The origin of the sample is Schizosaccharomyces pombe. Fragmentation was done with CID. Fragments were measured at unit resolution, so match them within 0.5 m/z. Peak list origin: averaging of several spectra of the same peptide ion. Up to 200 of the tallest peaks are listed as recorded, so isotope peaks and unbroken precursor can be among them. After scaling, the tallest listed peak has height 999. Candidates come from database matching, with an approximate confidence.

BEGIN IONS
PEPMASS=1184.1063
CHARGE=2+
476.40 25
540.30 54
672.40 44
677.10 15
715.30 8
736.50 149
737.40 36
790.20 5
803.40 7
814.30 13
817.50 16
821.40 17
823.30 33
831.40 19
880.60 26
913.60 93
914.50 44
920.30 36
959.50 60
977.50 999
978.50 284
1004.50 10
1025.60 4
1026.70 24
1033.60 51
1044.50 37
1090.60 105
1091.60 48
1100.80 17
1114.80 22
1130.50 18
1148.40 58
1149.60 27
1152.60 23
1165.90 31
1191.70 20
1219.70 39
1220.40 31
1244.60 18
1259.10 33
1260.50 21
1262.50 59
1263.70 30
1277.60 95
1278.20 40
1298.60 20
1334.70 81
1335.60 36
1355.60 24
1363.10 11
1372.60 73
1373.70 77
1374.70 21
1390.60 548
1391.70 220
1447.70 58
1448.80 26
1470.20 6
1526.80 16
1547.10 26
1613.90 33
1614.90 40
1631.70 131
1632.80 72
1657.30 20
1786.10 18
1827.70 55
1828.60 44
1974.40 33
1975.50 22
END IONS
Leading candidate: FAQAFQQVLDELPGSPVFVM[Oxidation]K, very high, 99%
Molecular formula: C110H167N25O31S
Backbone bonds with an ion: 10 of 20
Protein: Acetyl-CoA carboxylase (cut6, P78820)
Residues: 281-301
Fragment matches: 540.30 -> y4, 736.50 -> y6, 823.30 -> y7, 880.60 -> y8, 977.50 -> y9, 1090.60 -> y10, 1219.70 -> y11, 1334.70 -> y12, 1447.70 -> y13, 821.40 -> b7, 920.30 -> b8, 1033.60 -> b9, 1148.40 -> b10, 1277.60 -> b11, 1390.60 -> b12, 1631.70 -> b15, 959.50 -> y9-18, 803.40 -> b7-18, 1130.50 -> b10-18, 1260.50 -> b11-17, 1372.60 -> b12-18, 1373.70 -> b12-17, 1526.80 -> b14-18, 1613.90 -> b15-18, 1614.90 -> b15-17, 737.40 -> y6 isotope, 978.50 -> y9 isotope, 1091.60 -> y10 isotope, 1149.60 -> b10 isotope, 1335.60 -> y12 isotope, 1374.70 -> b12-17 isotope, 1391.70 -> b12 isotope, 1448.80 -> y13 isotope, 1632.80 -> b15 isotope